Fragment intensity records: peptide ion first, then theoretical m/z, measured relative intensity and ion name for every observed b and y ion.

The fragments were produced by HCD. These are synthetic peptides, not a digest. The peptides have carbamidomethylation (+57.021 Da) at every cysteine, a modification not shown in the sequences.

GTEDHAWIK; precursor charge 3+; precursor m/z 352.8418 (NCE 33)
147.113 100 = y1
159.076 21 = b2
260.197 40 = y2
327.690 20 = y5++
385.203 10 = y6++
446.276 17 = y3
449.725 7 = y7++
517.313 28 = y4
611.242 11 = b6
654.372 7 = y5

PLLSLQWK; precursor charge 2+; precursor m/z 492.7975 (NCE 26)
147.113 4 = y1
211.144 53 = b2
324.228 11 = b3
333.192 10 = y2
387.729 1 = y6++
411.260 3 = b4
461.251 4 = y3
524.344 1 = b5
574.335 7 = y4
652.403 3 = b6
661.367 36 = y5
774.451 100 = y6
838.482 1 = b7
887.535 31 = y7

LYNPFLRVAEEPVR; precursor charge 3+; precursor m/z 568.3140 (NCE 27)
175.119 2 = y1
186.124 1 = y3++
277.155 14 = b2
371.240 3 = y3
391.198 6 = b3
478.270 2 = y8++
500.283 2 = y4
534.812 2 = y9++
608.346 4 = y10++
629.325 2 = y5
656.872 78 = y11++
700.362 1 = y6
713.894 100 = y12++
715.377 1 = b12++
795.425 23 = y13++
799.431 1 = y7

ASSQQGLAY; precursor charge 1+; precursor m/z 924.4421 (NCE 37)
159.076 100 = b2
182.081 25 = y1
246.108 9 = b3
253.118 35 = y2
366.202 3 = y3
374.167 41 = b4
423.224 4 = y4
502.226 20 = b5
551.282 3 = y5
559.247 24 = b6
672.331 5 = b7
743.368 1 = b8